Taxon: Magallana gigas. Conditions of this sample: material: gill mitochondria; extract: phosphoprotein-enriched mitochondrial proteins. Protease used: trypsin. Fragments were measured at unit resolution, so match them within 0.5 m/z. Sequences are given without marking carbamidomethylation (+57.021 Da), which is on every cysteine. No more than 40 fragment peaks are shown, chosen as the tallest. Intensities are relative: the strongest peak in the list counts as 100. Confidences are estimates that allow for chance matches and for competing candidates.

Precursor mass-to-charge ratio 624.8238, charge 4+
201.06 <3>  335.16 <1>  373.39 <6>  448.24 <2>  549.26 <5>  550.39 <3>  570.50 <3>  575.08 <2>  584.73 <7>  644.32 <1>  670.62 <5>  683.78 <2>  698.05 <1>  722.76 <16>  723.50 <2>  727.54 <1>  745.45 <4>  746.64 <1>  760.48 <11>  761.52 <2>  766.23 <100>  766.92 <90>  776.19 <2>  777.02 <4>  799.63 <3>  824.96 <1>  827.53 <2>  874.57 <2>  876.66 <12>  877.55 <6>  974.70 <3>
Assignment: TVMGVVSDFILHHSEVPVTICR
Confidence in the match: high, 90%
Modified residues: only the fixed ones; Formula: C110H178N30O32S2; Theoretical neutral mass: 2495.2665 Da; Matched intensity: 58%; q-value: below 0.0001; Precursor neutral mass: 2495.266 Da
Annotation: 335.16 = y2, 448.24 = y3, 549.26 = y4, 745.45 = y6, 373.39 = y6^2, 670.62 = y17^3, 722.76 = y19^3, 766.23 = y20^3, 201.06 = b2, 876.66 = b16^2, 584.73 = b16^3, 974.70 = b18^2, 760.48 = y20-H2O^3 or y20-NH3^3, 746.64 = y6 M+1